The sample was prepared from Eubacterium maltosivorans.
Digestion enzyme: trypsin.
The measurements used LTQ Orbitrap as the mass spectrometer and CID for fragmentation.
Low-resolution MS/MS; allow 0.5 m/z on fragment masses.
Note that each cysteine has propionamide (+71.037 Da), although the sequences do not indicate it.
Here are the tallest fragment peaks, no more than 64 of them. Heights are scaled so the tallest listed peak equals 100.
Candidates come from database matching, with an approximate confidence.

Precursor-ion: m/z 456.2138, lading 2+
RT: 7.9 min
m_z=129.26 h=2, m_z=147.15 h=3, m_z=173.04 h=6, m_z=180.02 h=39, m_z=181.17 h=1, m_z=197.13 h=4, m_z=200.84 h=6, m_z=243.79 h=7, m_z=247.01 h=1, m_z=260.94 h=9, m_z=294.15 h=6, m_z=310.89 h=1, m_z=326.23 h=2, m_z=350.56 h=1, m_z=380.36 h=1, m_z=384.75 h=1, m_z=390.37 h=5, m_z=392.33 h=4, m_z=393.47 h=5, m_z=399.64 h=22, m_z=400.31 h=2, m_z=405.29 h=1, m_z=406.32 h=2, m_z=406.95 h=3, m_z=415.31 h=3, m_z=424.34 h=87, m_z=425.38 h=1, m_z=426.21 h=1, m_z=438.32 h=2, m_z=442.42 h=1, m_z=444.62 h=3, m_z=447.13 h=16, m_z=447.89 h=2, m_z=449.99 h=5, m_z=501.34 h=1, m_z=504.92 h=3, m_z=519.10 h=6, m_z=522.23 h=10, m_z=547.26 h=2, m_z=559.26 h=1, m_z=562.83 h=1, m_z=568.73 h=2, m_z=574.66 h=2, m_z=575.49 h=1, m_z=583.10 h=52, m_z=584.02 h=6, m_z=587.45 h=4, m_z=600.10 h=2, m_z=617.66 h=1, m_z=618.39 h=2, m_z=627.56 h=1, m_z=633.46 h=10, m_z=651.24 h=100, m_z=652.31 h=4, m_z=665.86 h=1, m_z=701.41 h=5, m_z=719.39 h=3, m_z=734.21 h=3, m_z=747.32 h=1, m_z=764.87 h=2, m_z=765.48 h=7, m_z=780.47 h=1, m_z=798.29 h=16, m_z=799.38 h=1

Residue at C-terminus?
Lysine (K).

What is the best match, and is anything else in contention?
#1 LM(ox)EEVM(ox)K 99%

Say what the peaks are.
y1: 147.15
b2: 260.94
y2: 294.15
y6++: 399.64
parent-H2O++: 447.13
b4: 519.10
y4: 522.23
b5-H2O: 600.10
b5: 618.39
y5-H2O: 633.46
y5: 651.24
y5 13C: 652.31
b6: 765.48
y6: 798.29
y6 13C: 799.38

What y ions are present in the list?
y1, y2, y4, y5 and y6.

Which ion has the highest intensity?
m/z 651.24 is labelled y5, which refers to the last 5 residues (EEVMK), charge 1+.